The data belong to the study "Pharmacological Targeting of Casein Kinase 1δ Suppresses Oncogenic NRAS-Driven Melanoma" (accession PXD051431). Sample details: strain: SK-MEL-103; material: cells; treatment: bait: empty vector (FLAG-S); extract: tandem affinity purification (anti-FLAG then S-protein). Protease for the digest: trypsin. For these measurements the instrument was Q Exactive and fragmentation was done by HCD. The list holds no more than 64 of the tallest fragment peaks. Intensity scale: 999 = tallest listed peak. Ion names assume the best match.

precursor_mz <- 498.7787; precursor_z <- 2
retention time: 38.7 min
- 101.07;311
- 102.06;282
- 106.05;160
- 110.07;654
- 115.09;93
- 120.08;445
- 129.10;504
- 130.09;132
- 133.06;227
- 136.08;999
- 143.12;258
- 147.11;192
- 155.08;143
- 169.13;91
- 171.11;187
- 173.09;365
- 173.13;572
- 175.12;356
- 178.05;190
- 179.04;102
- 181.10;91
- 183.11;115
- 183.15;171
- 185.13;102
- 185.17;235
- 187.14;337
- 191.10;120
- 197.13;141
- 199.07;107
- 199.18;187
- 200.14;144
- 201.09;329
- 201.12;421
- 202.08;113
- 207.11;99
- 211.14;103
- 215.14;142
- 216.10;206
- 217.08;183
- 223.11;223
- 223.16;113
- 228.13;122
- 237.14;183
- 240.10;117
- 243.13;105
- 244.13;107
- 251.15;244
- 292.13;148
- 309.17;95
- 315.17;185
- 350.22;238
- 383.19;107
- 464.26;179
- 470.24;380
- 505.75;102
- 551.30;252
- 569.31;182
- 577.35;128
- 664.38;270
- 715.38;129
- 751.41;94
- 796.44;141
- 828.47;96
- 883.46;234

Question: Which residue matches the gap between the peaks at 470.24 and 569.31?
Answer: It works out to 99.07, which fits valine (V) (residue mass 99.07).

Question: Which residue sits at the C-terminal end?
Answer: N (asparagine).

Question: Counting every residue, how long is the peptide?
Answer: The peptide has 9 residues.

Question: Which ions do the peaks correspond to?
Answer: Imm-H = 110.07 | y1 = 133.06 | a2 = 173.13 | b2-H2O = 183.11 | b2 = 201.12 | y2-H2O = 202.08 | b3 = 315.17 | int IVH = 350.22 | int NIVH = 464.26 | y4 = 470.24 | y5-H2O = 551.30 | y5 = 569.31 | b6 = 664.38 | y7 = 796.44 | y8 = 883.46

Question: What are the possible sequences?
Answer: ISNIVHISN (prob. 99%)

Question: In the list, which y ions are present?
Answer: y1, y4, y5, y7 and y8.

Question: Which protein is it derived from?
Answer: Apoptotic chromatin condensation inducer in the nucleus (ACIN1, Q9UKV3), residues 1010 to 1018.